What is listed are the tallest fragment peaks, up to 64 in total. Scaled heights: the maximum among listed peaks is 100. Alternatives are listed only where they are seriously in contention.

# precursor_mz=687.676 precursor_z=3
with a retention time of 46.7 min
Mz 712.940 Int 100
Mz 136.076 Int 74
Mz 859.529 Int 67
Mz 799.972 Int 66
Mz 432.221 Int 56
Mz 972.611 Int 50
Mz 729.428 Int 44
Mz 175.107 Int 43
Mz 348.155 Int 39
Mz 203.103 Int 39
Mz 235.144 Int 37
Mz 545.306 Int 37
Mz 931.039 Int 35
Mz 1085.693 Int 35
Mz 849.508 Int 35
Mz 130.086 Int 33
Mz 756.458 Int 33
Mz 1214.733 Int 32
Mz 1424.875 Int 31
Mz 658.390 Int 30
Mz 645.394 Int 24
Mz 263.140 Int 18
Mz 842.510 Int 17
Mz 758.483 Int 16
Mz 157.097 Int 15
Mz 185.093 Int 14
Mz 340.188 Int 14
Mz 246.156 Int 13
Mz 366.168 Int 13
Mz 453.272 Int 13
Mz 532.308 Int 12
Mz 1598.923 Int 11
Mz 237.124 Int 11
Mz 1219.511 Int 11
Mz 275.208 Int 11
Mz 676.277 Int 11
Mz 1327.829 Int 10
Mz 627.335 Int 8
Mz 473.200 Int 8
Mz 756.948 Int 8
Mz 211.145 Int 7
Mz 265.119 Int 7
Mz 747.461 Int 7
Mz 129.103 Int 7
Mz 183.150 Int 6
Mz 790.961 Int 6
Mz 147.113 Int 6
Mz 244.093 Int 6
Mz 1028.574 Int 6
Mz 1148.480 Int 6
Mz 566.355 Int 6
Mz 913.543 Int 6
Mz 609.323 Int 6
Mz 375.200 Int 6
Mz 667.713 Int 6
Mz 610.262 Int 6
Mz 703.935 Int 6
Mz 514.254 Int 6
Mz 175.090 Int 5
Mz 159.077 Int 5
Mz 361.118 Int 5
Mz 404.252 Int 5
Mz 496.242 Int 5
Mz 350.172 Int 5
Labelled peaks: y(2) 246.156; y(3) 375.200; y(4) 432.221; y(5) 545.306; y(6) 658.390; y(7) 729.428; y(8) 842.510; y(9) 913.543; y(10) 1028.574; b(6) 676.277; b(11) 1148.480; b(12) 1219.511; a(2) 175.090
Possible identities:
* AMMNDITGAQDALALLGEAR, secure
Formula: C85H145N25O30S2; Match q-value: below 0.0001; From protein: Putative outer membrane protein probably involved in nutrient binding protein (Celly_0670, F0RBA2); Protein positions: 426-445; Protein's organism: Cellulophaga lytica; Neutral mass: 2060.006 Da; Order taken from the database: A1-I6, T7-Q10, A19-R20
Another precursor seems to contribute: TTYVSSPLELITILQEKK (3+, m/z 688.39): y(1) 147.113; b(2) 203.103; y(2) 275.208; b(3) 366.168; y(3) 404.252; y(4) 532.308; y(5) 645.394; y(6) 758.483; y(7) 859.529; y(8) 972.611; y(9) 1085.693; y(10) 1214.733; y(11) 1327.829; y(12) 1424.875

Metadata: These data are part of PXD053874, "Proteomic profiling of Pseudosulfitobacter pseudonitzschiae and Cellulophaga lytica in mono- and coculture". The study covers Cellulophaga lytica and Pseudosulfitobacter pseudonitzschiae. Experimental condition: material: cells from agar colonies; medium: RMAR agar (1.2% agar). The peptides result from digestion with trypsin. Mass spectrometer Orbitrap Exploris 480, fragmentation HCD.